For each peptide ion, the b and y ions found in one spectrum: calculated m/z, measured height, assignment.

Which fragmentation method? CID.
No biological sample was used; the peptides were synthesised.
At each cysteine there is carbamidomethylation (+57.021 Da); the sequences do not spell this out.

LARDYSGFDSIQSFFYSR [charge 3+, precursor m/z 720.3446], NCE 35
	(1734.812 | 1) b15
	(1587.744 | 1) b14
	(1440.675 | 1) b13
	(1396.653 | 1) y11
	(1353.643 | 1) b12
	(1249.585 | 1) y10
	(1225.585 | 15) b11
	(1134.558 | 3) y9
	(1112.501 | 15) b10
	(1047.526 | 5) y8
	(1025.469 | 10) b9
	(1023.471 | 1) y17^2
	(987.953 | 1) y16^2
	(934.442 | 100) y7
	(910.442 | 8) b8
	(909.902 | 1) y15^2
	(867.910 | 25) b15^2
	(852.389 | 1) y14^2
	(806.383 | 86) y6
	(794.376 | 32) b14^2
	(770.857 | 2) y13^2
	(763.373 | 5) b7
	(719.351 | 1) y5
	(706.352 | 8) b6
	(698.830 | 3) y11^2
	(677.325 | 84) b12^2
	(625.296 | 4) y10^2
	(619.320 | 3) b5
	(613.296 | 47) b11^2
	(572.283 | 57) y4
	(567.783 | 4) y9^2
	(556.754 | 16) b10^2
	(524.267 | 6) y8^2
	(513.238 | 12) b9^2
	(467.725 | 16) y7^2
	(456.257 | 2) b4
	(455.725 | 1) b8^2
	(425.214 | 36) y3
	(403.695 | 1) y6^2
	(382.190 | 1) b7^2
	(360.179 | 2) y5^2
	(341.230 | 2) b3
	(310.164 | 1) b5^2
	(262.151 | 12) y2

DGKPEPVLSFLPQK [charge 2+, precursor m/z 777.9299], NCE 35
	(1408.747 | 2) b13
	(1280.688 | 1) b12
	(1254.709 | 100) y11
	(1183.636 | 22) b11
	(1157.656 | 4) y10
	(1070.552 | 3) b10
	(1028.614 | 32) y9
	(931.561 | 1) y8
	(923.483 | 1) b9
	(836.451 | 5) b8
	(832.493 | 6) y7
	(723.367 | 3) b7
	(720.417 | 54) y13^2
	(719.409 | 10) y6
	(704.877 | 1) b13^2
	(691.906 | 14) y12^2
	(640.848 | 1) b12^2
	(632.377 | 2) y5
	(627.858 | 11) y11^2
	(624.299 | 1) b6
	(592.322 | 1) b11^2
	(579.332 | 1) y10^2
	(527.246 | 9) b5
	(514.811 | 3) y9^2
	(485.308 | 3) y4
	(466.284 | 1) y8^2
	(462.245 | 1) b9^2
	(418.729 | 1) b8^2
	(398.203 | 1) b4
	(372.224 | 17) y3
	(362.187 | 1) b7^2
	(301.151 | 3) b3
	(275.171 | 1) y2

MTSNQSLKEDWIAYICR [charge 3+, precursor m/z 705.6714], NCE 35
	(1504.710 | 1) b13
	(1433.673 | 1) b12
	(1353.662 | 1) y10
	(1320.589 | 6) b11
	(1225.567 | 1) y9
	(1134.510 | 6) b10
	(1096.524 | 2) y8
	(1019.483 | 2) b9
	(992.483 | 7) y16^2
	(981.497 | 4) y7
	(970.948 | 2) b16^2
	(941.959 | 21) y15^2
	(898.443 | 3) y14^2
	(890.932 | 6) b15^2
	(890.440 | 6) b8
	(841.422 | 3) y13^2
	(834.390 | 16) b14^2
	(795.418 | 21) y6
	(777.393 | 8) y12^2
	(762.345 | 7) b7
	(752.859 | 26) b13^2
	(733.877 | 1) y11^2
	(717.340 | 13) b12^2
	(682.334 | 100) y5
	(677.335 | 16) y10^2
	(660.798 | 25) b11^2
	(649.261 | 11) b6
	(613.287 | 9) y9^2
	(611.297 | 54) y4
	(567.758 | 5) b10^2
	(562.229 | 4) b5
	(548.766 | 1) y8^2
	(510.245 | 2) b9^2
	(491.252 | 3) y7^2
	(448.234 | 19) y3
	(434.170 | 1) b4
	(398.213 | 5) y6^2
	(341.671 | 1) y5^2
	(335.150 | 6) y2
	(320.127 | 1) b3
	(306.152 | 1) y4^2
	(233.095 | 1) b2

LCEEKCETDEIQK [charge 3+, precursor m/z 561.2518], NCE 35
	(1408.626 | 1) y11
	(1407.577 | 1) b11
	(1294.493 | 1) b10
	(1279.583 | 1) y10
	(1165.450 | 1) b9
	(1050.423 | 1) b8
	(1022.446 | 2) y8
	(949.375 | 2) b7
	(862.415 | 3) y7
	(820.333 | 1) b6
	(784.832 | 51) y12^2
	(768.321 | 5) b12^2
	(733.373 | 12) y6
	(704.817 | 100) y11^2
	(660.302 | 2) b5
	(647.750 | 5) b10^2
	(640.295 | 12) y10^2
	(632.325 | 10) y5
	(583.229 | 2) b9^2
	(575.774 | 4) y9^2
	(532.207 | 3) b4
	(525.715 | 4) b8^2
	(517.298 | 9) y4
	(511.727 | 6) y8^2
	(475.191 | 3) b7^2
	(410.670 | 1) b6^2
	(403.165 | 3) b3
	(388.255 | 3) y3
	(367.190 | 2) y6^2
	(330.655 | 1) b5^2
	(316.666 | 1) y5^2
	(275.171 | 2) y2
	(274.122 | 15) b2
	(259.153 | 1) y4^2

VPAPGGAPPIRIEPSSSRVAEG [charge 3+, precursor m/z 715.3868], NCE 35
	(1255.716 | 1) b13
	(1131.564 | 1) y11
	(1126.673 | 1) b12
	(1035.061 | 1) b21^2
	(1023.042 | 5) y21^2
	(1018.480 | 1) y10
	(1013.589 | 1) b11
	(974.516 | 41) y20^2
	(970.539 | 1) b20^2
	(938.997 | 100) y19^2
	(890.471 | 24) y18^2
	(889.437 | 8) y9
	(885.487 | 1) b18^2
	(861.960 | 10) y17^2
	(857.488 | 1) b10
	(833.450 | 4) y16^2
	(807.436 | 1) b17^2
	(797.931 | 45) y15^2
	(792.385 | 1) y8
	(749.405 | 2) y14^2
	(744.404 | 1) b9
	(705.353 | 1) y7
	(676.888 | 1) b14^2
	(647.351 | 1) b8
	(644.336 | 1) y12^2
	(628.362 | 7) b13^2
	(618.321 | 1) y6
	(566.286 | 1) y11^2
	(563.840 | 1) b12^2
	(550.298 | 2) b7
	(531.289 | 1) y5
	(507.298 | 1) b11^2
	(479.261 | 1) b6
	(445.222 | 2) y9^2
	(422.240 | 1) b5
	(375.187 | 1) y4
	(365.218 | 1) b4
	(353.180 | 1) y7^2
	(276.119 | 1) y3
	(268.166 | 3) b3
	(266.148 | 1) y5^2

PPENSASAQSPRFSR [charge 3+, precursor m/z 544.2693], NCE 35
	(1035.533 | 1) y9
	(969.427 | 1) b10
	(948.501 | 1) y8
	(882.395 | 2) b9
	(877.464 | 1) y7
	(767.374 | 100) y14^2
	(754.337 | 2) b8
	(749.405 | 1) y6
	(728.844 | 9) b14^2
	(718.847 | 30) y13^2
	(685.328 | 1) b13^2
	(683.299 | 2) b7
	(662.373 | 1) y5
	(654.326 | 63) y12^2
	(611.794 | 1) b12^2
	(597.305 | 22) y11^2
	(596.267 | 1) b6
	(565.320 | 1) y4
	(553.789 | 14) y10^2
	(525.230 | 4) b5
	(518.270 | 17) y9^2
	(474.754 | 4) y8^2
	(439.236 | 3) y7^2
	(438.198 | 2) b4
	(409.219 | 2) y3
	(375.206 | 3) y6^2
	(331.690 | 1) y5^2
	(324.155 | 3) b3
	(283.164 | 1) y4^2
	(262.151 | 1) y2
	(205.113 | 1) y3^2
	(195.113 | 2) b2
	(175.119 | 1) y1

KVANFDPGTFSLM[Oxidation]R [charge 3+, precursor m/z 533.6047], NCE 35
	(1077.536 | 1) b10
	(930.468 | 8) b9
	(924.461 | 1) y8
	(829.420 | 4) b8
	(827.408 | 1) y7
	(772.399 | 1) b7
	(770.387 | 1) y6
	(735.856 | 2) y13^2
	(712.848 | 4) b13^2
	(686.322 | 3) y12^2
	(675.346 | 47) b6
	(669.339 | 16) y5
	(650.803 | 2) y11^2
	(639.330 | 4) b12^2
	(582.788 | 12) b11^2
	(560.319 | 5) b5
	(539.272 | 1) b10^2
	(522.270 | 100) y4
	(520.247 | 4) y9^2
	(465.738 | 13) b9^2
	(462.734 | 14) y8^2
	(435.238 | 11) y3
	(415.214 | 3) b8^2
	(414.208 | 2) y7^2
	(413.251 | 4) b4
	(385.697 | 8) y6^2
	(338.177 | 4) b6^2
	(335.173 | 11) y5^2
	(322.154 | 5) y2
	(299.208 | 2) b3
	(261.639 | 2) y4^2
	(228.171 | 1) b2
	(218.123 | 1) y3^2
	(207.129 | 1) b4^2
	(175.119 | 1) y1

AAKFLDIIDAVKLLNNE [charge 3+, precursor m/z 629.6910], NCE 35
	(1356.737 | 1) y12
	(1285.751 | 1) b12
	(1241.710 | 1) y11
	(1157.656 | 2) b11
	(1128.626 | 1) y10
	(1058.588 | 1) b10
	(1015.542 | 2) y9
	(987.551 | 1) b9
	(908.514 | 1) y16^2
	(900.515 | 1) y8
	(872.524 | 2) b8
	(870.506 | 8) b16^2
	(829.478 | 2) y7
	(813.485 | 14) b15^2
	(808.948 | 1) y14^2
	(759.440 | 4) b7
	(756.463 | 100) b14^2
	(735.414 | 1) y13^2
	(730.409 | 4) y6
	(699.921 | 7) b13^2
	(678.872 | 1) y12^2
	(646.356 | 1) b6
	(643.379 | 2) b12^2
	(621.359 | 1) y11^2
	(602.314 | 6) y5
	(579.332 | 2) b11^2
	(564.817 | 2) y10^2
	(531.329 | 1) b5
	(529.798 | 3) b10^2
	(508.275 | 1) y9^2
	(494.279 | 3) b9^2
	(489.230 | 2) y4
	(450.761 | 1) y8^2
	(436.766 | 2) b8^2
	(418.245 | 1) b4
	(415.243 | 1) y7^2
	(380.224 | 1) b7^2
	(376.146 | 17) y3
	(365.708 | 1) y6^2
	(271.176 | 1) b3
	(262.103 | 2) y2

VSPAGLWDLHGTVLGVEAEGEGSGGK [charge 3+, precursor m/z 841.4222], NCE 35
	(1997.956 | 1) y20
	(1802.944 | 1) b18
	(1731.906 | 1) b17
	(1602.864 | 2) b16
	(1503.795 | 6) b15
	(1446.774 | 5) b14
	(1446.707 | 5) y16
	(1389.686 | 2) y15
	(1333.690 | 11) b13
	(1288.638 | 5) y14
	(1234.621 | 4) b12
	(1212.095 | 17) y25^2
	(1189.570 | 32) y13
	(1188.577 | 42) b25^2
	(1160.066 | 24) b24^2
	(1133.574 | 16) b11
	(1131.556 | 57) b23^2
	(1088.039 | 20) b22^2
	(1076.552 | 77) b10
	(1076.485 | 77) y12
	(1056.024 | 17) y21^2
	(1019.464 | 29) y11
	(999.482 | 17) y20^2
	(995.007 | 26) b20^2
	(966.497 | 100) b19^2
	(939.493 | 22) b9
	(920.396 | 65) y10
	(906.442 | 32) y19^2
	(901.975 | 53) b18^2
	(866.457 | 36) b17^2
	(848.929 | 10) y18^2
	(826.409 | 64) b8
	(801.936 | 73) b16^2
	(792.387 | 45) y17^2
	(791.353 | 68) y9
	(752.401 | 44) b15^2
	(723.891 | 34) b14^2
	(723.857 | 34) y16^2
	(720.316 | 39) y8
	(711.382 | 20) b7
	(695.346 | 24) y15^2
	(667.349 | 23) b13^2
	(617.814 | 10) b12^2
	(595.288 | 18) y13^2
	(591.273 | 44) y7
	(567.291 | 8) b11^2
	(534.252 | 14) y6
	(525.303 | 15) b6
	(510.236 | 10) y11^2
	(412.219 | 2) b5
	(405.209 | 10) y5
	(396.180 | 3) y9^2
	(360.662 | 4) y8^2
	(355.198 | 6) b4
	(348.188 | 8) y4
	(296.140 | 3) y7^2
	(284.160 | 3) b3
	(261.156 | 5) y3

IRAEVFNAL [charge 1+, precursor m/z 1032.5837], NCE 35
	(919.500 | 100) y8
	(901.489 | 20) b8
	(830.452 | 15) b7
	(763.398 | 1) y7
	(716.409 | 4) b6
	(692.361 | 1) y6
	(569.341 | 8) b5
	(563.319 | 1) y5
	(470.272 | 17) b4
	(464.250 | 1) y4
	(341.230 | 1) b3

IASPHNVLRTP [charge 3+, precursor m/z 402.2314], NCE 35
	(836.474 | 1) y7
	(719.383 | 1) b7
	(699.415 | 2) y6
	(620.315 | 1) b6
	(585.372 | 2) y5
	(546.301 | 41) y10^2
	(545.312 | 1) b10^2
	(510.783 | 100) y9^2
	(506.272 | 1) b5
	(494.788 | 1) b9^2
	(486.303 | 10) y4
	(467.267 | 14) y8^2
	(418.741 | 26) y7^2
	(373.219 | 5) y3
	(369.213 | 1) b4
	(360.195 | 3) b7^2
	(350.211 | 2) y6^2
	(310.661 | 3) b6^2
	(293.190 | 1) y5^2
	(272.160 | 3) b3
	(253.640 | 1) b5^2
	(243.655 | 1) y4^2
	(217.118 | 1) y2
	(187.113 | 1) y3^2
	(185.128 | 31) b2
	(116.071 | 1) y1

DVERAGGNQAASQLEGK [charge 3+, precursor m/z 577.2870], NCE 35
	(1069.502 | 2) b11
	(998.465 | 3) b10
	(931.484 | 1) y9
	(927.428 | 3) b9
	(807.913 | 2) y16^2
	(803.426 | 29) y8
	(799.369 | 4) b8
	(792.374 | 6) b16^2
	(763.863 | 48) b15^2
	(758.379 | 35) y15^2
	(732.389 | 65) y7
	(699.342 | 15) b14^2
	(693.858 | 5) y14^2
	(685.326 | 6) b7
	(661.352 | 39) y6
	(642.800 | 10) b13^2
	(628.305 | 4) b6
	(615.807 | 2) y13^2
	(571.283 | 26) b5
	(551.778 | 5) y11^2
	(535.255 | 36) b11^2
	(523.267 | 5) y10^2
	(500.246 | 100) b4
	(499.736 | 100) b10^2
	(466.246 | 5) y9^2
	(464.218 | 44) b9^2
	(446.261 | 14) y4
	(402.217 | 4) y8^2
	(400.188 | 25) b8^2
	(366.698 | 4) y7^2
	(344.145 | 1) b3
	(343.167 | 1) b7^2
	(333.177 | 6) y3
	(331.179 | 2) y6^2
	(286.145 | 1) b5^2
	(215.103 | 6) b2
	(204.134 | 9) y2